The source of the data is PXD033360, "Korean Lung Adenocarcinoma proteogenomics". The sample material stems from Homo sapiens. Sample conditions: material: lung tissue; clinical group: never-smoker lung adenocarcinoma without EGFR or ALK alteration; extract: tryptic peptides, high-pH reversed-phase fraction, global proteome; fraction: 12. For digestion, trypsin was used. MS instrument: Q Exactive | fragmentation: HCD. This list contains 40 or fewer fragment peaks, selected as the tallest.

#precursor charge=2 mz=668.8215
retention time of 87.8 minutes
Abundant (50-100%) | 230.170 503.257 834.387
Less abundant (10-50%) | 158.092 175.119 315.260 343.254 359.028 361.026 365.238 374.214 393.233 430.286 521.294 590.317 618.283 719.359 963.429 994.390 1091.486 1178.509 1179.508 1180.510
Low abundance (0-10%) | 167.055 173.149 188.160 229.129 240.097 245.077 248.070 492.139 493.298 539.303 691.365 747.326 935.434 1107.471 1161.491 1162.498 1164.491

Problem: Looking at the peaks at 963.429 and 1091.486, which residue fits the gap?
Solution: The spacing comes out at 128.057. That corresponds to glutamine (Q), residue mass 128.059.

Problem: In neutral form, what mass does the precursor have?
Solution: M = (m/z − 1.00728) × 2 = 1335.628 Da.

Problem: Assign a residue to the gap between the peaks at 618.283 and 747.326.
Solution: The interval measures 129.043 and matches glutamate (E), residue mass 129.043.

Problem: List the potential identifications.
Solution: [+229.1629]-ISC[+57.0215]EDEQAR [high, 99%]

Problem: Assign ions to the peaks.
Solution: y1 175.119, y3 374.214, y4 503.257, y5 618.283, y6 747.326, y8 994.390, b1 343.254, b2 430.286, b3 590.317, b4 719.359, b5 834.387, b6 963.429, b7 1091.486, y1-NH3 158.092, y2-NH3 229.129, a1 315.260, a4 691.365, a6 935.434, int(ED) 245.077, int(SC[+57.0215]) 248.070, int(SC[+57.0215]ED) 492.139, cleaved tag 230.170

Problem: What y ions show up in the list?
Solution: y1, y3, y4, y5, y6 and y8.

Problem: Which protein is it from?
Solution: Tyrosine-protein phosphatase non-receptor type 12 (PTPN12, Q05209), residues 162 to 170.

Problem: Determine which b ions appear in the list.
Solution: b1, b2, b3, b4, b5, b6 and b7.

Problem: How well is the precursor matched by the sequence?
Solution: Using the theoretical m/z of 668.8219, one obtains an error of -0.5 ppm.